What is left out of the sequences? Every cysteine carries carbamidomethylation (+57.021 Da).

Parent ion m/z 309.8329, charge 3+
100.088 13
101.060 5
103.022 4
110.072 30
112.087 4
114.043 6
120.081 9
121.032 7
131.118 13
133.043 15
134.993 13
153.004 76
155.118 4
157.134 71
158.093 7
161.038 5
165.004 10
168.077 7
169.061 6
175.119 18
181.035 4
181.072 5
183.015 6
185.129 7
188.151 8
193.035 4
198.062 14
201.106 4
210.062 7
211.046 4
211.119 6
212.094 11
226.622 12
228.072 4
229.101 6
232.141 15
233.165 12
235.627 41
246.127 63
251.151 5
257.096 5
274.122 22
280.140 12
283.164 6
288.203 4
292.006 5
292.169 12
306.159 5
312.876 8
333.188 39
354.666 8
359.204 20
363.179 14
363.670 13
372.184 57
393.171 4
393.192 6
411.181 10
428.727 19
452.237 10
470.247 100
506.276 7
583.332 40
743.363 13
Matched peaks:
175.12	y1 +R
232.14	y2 +G
333.19	y3 +T
470.25	y4 +H
235.63	y4++
583.33	y5 +I
292.17	y5++
743.36	y6 +C
372.18	y6++
428.73	y7++ +L
185.13	b2 +AL
158.09	y1-NH3
452.24	y4-H2O
226.62	y4-H2O++
283.16	y5-H2O++
363.18	y6-H2O++
363.67	y6-NH3++
157.13	a2
246.13	int(LC-CO)
251.15	int(IH)
274.12	int(LC)
411.18	int(CIH)
110.07	imm H
112.09	imm R-NH3
133.04	imm C(cam)
Proposed peptide: ALCIHTGR - 99%
Theoretical neutral mass: 926.4756 Da | Precursor error: +1.3 ppm | Matched intensity: 65% | Backbone bonds with an ion: 7 of 7 | Residues the ladder does not order: none

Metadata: The biological source of the sample is Homo sapiens. Recorded for this sample: strain: U2OS; material: cells; method: Q Exactive HF; fraction: F5. The proteins were cleaved with trypsin. Acquired with HCD fragmentation.